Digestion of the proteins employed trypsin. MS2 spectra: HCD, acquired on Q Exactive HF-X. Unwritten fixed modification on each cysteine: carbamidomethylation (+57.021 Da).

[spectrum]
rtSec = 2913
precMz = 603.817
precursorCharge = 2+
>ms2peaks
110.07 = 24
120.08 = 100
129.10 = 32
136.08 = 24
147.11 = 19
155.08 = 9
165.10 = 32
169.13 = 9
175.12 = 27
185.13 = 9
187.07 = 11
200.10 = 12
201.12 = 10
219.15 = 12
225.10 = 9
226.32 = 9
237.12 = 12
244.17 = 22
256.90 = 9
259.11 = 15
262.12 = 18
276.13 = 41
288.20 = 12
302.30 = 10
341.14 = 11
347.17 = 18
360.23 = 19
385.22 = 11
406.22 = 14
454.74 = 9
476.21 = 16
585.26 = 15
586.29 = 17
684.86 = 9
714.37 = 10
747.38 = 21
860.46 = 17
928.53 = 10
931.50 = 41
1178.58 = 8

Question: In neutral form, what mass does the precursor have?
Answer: Subtract 1.00728 from the m/z and multiply the result by 2: 1205.619 Da.

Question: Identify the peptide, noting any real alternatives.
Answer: FQALSQFHTK
Conf.: very strong

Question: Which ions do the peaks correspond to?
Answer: 110.07 [imm. H]; 120.08 [imm. F]; 129.10 [y1-H2O]; 147.11 [y1]; 185.13 [internal AL]; 200.10 [internal QA]; 201.12 [internal LS]; 259.11 [b2-NH3]; 276.13 [b2]; 347.17 [b3]; 385.22 [y3]; 747.38 [y6]; 860.46 [y7]; 931.50 [y8]